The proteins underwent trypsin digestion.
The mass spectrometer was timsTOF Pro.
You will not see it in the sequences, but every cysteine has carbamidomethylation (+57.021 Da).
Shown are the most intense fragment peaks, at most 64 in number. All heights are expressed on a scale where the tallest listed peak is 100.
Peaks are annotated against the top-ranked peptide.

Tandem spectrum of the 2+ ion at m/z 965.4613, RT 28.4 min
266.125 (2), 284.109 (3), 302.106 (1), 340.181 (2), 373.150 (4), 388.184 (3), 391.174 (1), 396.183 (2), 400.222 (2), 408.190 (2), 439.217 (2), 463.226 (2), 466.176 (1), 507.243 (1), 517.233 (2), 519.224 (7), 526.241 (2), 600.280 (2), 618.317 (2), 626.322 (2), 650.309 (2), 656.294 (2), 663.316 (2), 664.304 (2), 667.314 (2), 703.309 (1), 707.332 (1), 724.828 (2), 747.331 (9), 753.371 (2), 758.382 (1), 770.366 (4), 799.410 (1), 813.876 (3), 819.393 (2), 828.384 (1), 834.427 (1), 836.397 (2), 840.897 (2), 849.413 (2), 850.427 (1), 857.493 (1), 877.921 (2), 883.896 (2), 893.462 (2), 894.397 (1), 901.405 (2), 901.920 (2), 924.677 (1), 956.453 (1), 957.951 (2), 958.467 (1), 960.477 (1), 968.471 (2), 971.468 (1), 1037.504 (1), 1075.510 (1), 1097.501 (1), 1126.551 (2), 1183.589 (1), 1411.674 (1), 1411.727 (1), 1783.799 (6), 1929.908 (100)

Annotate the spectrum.
y3 439.217, y4 526.241, y5 663.316, y10 1126.551, y11 1183.589, y13 1411.674, y14++ 770.366, y16++ 849.413, b5 519.224, b7 747.331, b11 1097.501, b17 1783.799, y6-H2O 758.382, y16-NH3++ 840.897, b4-H2O 373.150, b6-H2O 600.280, b17-NH3++ 883.896, precursor-H2O++ 956.453, precursor 1929.908

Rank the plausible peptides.
TMSAQVEGGVHGLHSYEK [firm]

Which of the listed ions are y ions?
y3, y4, y5, y10, y11, y13, y14 and y16.